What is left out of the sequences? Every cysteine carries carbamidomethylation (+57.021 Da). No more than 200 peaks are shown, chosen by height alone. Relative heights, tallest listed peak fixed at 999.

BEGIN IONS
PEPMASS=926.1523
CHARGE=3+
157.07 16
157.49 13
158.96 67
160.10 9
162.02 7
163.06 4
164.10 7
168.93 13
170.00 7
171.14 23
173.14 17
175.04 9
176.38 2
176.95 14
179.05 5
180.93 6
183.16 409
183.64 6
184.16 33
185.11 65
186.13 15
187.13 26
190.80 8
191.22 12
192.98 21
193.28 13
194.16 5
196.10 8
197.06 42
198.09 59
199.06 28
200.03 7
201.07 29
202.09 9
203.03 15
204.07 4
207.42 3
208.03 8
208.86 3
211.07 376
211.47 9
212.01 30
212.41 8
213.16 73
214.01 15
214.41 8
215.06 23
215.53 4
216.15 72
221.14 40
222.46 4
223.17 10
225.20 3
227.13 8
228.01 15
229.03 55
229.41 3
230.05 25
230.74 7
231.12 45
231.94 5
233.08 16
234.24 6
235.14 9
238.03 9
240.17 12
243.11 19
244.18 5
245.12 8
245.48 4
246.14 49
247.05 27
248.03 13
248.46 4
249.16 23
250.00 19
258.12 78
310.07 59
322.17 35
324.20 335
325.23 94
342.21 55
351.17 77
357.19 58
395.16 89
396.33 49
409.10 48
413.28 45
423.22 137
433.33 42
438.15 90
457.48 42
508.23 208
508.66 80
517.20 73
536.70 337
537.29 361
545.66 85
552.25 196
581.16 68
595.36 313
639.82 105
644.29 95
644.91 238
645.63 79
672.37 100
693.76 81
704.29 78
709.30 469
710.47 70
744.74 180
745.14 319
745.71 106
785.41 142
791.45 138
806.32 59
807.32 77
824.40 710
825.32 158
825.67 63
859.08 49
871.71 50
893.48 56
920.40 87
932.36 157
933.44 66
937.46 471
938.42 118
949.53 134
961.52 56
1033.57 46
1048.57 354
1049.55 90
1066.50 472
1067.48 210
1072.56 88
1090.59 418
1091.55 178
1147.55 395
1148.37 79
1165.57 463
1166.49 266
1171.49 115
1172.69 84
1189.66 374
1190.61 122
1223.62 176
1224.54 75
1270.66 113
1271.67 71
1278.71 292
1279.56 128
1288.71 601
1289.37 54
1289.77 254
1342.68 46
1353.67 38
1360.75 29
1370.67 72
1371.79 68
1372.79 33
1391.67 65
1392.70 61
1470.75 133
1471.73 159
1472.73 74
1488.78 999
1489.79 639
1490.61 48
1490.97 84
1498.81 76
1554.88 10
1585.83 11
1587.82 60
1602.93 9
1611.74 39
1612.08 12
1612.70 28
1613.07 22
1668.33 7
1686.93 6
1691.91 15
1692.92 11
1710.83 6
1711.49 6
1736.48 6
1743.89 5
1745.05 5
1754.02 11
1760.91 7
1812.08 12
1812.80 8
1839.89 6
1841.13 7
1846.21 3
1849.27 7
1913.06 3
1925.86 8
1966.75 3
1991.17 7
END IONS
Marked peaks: none
Sequence: unidentified
Measured neutral mass: 2775.435 Da

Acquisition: The peptides result from digestion with trypsin. Spectra from Orbitrap Fusion. Fragments were measured at unit resolution, so match them within 0.5 m/z.